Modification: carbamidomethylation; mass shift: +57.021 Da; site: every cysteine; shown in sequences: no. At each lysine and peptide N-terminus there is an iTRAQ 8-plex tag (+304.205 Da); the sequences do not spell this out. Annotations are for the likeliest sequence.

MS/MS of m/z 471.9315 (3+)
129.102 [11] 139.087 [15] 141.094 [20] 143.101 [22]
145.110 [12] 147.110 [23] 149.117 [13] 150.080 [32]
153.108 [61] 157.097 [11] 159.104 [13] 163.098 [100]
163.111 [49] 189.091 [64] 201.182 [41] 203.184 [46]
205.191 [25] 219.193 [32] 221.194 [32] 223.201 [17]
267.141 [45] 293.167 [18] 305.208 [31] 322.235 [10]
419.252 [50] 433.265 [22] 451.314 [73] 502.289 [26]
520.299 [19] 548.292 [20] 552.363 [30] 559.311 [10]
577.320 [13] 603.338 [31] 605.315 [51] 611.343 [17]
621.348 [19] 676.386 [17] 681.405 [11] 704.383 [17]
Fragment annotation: tag ion (305.208), b_1 (433.265), y_1 (451.314), a_2 (520.299), b_2 (548.292), a_3 (577.320), b_3 (605.315), y_2 (611.343), a_4 (676.386), b_4 (704.383)
Peptide: QDGVVCK
Confidence in the match: 0.99
Modified residues: only the fixed ones | Chemical formula: C46[13C]14H104N16[15N]2O18S | Matched intensity: 24% | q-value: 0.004 | Measured neutral mass: 1412.773 Da

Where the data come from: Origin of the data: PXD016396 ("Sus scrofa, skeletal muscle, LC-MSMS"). Sampled organism(s): Sus scrofa domesticus. Proteins were cut into peptides with trypsin. Run on Orbitrap Fusion, fragmented with HCD.